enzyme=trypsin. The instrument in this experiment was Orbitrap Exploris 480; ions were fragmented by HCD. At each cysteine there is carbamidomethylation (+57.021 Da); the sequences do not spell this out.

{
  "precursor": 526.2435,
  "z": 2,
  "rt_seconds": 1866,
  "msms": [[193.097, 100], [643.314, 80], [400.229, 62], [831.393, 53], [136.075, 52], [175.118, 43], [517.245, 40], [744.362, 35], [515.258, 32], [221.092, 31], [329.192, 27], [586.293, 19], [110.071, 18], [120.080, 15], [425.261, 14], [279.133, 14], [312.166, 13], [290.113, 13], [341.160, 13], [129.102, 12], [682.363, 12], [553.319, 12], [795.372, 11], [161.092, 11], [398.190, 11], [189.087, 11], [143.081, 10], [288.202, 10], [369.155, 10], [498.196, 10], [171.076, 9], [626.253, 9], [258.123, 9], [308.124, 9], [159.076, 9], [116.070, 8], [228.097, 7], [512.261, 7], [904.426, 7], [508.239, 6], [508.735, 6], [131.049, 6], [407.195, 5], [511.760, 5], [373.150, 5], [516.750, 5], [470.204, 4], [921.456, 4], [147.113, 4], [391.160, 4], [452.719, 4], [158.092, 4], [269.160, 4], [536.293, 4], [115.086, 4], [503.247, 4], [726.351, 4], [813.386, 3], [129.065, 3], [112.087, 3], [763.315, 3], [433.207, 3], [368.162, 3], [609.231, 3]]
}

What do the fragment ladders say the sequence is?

The precursor at m/z 526.2435, charge 2+, has a neutral mass of 1050.472 Da.

With water plus a proton (19.018) as the starting point, the y ladder from the C-terminus reads:
y1 175.118: +156.100 = R
y3 329.192: +154.074 = a gap that could be G + P
y4 400.229: +71.037 = A
y5 515.258: +115.029 = D
y6 586.293: +71.035 = A
y7 643.314: +57.021 = G
y8 744.362: +101.048 = T
y9 831.393: +87.031 = S
The gap from the last y ion to the whole peptide (MH+) is 220.09, which corresponds to a gap that could be G + Y

Starting from a proton (1.007), the b series reads from the N-terminus:
b2 221.092: +220.085 = a gap that could be G + Y
b3 308.124: +87.032 = S

Result: [220.085 Da]STGADA[154.074 Da]R, incomplete where a mass is shown.

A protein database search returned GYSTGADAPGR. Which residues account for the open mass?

220.085 = GY (calculated 220.085)
154.074 = PG (calculated 154.074)
The peptide's calculated mass is 1050.473 Da.

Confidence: 99%
Ion assignments: 112.087 (R-NH3 immonium) | 129.065 (internal-GA) | 136.075 (Y immonium) | 158.092 (y1-NH3) | 159.076 (internal-TG) | 161.092 (internal-ST-CO) | 171.076 (internal-ST-H2O) | 175.118 (y1) | 189.087 (internal-ST) | 193.097 (a2) | 221.092 (b2) | 290.113 (b3-H2O) | 308.124 (b3) | 312.166 (y3-NH3) | 329.192 (y3) | 391.160 (b4-H2O) | 400.229 (y4) | 407.195 (y9-H2O²⁺) | 515.258 (y5) | 586.293 (y6) | 643.314 (y7) | 726.351 (y8-H2O) | 744.362 (y8) | 813.386 (y9-H2O) | 831.393 (y9)